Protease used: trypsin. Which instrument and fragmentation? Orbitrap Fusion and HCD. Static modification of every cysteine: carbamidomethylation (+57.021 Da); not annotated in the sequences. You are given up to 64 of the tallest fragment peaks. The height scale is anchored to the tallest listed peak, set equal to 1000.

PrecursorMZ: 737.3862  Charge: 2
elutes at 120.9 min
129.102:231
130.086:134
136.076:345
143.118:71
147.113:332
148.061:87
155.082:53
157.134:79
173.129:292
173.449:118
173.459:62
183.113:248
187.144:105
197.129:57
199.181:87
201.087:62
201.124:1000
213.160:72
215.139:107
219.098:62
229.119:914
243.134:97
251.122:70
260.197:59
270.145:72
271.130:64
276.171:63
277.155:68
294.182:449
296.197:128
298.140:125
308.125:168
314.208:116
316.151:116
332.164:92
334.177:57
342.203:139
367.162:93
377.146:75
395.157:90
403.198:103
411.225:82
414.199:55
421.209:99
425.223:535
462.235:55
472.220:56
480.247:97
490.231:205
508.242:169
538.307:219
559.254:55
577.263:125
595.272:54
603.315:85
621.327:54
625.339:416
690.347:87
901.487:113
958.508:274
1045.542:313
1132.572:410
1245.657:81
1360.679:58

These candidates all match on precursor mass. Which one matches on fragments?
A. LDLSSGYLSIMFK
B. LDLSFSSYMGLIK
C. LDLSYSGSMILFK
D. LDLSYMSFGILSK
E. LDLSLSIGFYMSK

Choice A, LDLSSGYLSIMFK. Matched b and y ions stand at 13 for A, 8 for B, 8 for C, 7 for D and 7 for E.

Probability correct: 99%
Identified fragments:
y1: 147.113
y2: 294.182
y3: 425.223
y4: 538.307
y5: 625.339
y7: 901.487
y8: 958.508
y9: 1045.542
y10: 1132.572
y11: 1245.657
y12: 1360.679
b2: 229.119
b3: 342.203
y1-H2O: 129.102
y1-NH3: 130.086
y2-H2O: 276.171
y2-NH3: 277.155
b4-H2O: 411.225
a2: 201.124
a3: 314.208
internal DLS-H2O: 298.140
internal SGY: 308.125
internal DLS: 316.151
internal SIM: 332.164
internal GYL: 334.177
internal SSGY: 395.157
internal SGYL: 421.209
immonium Y: 136.076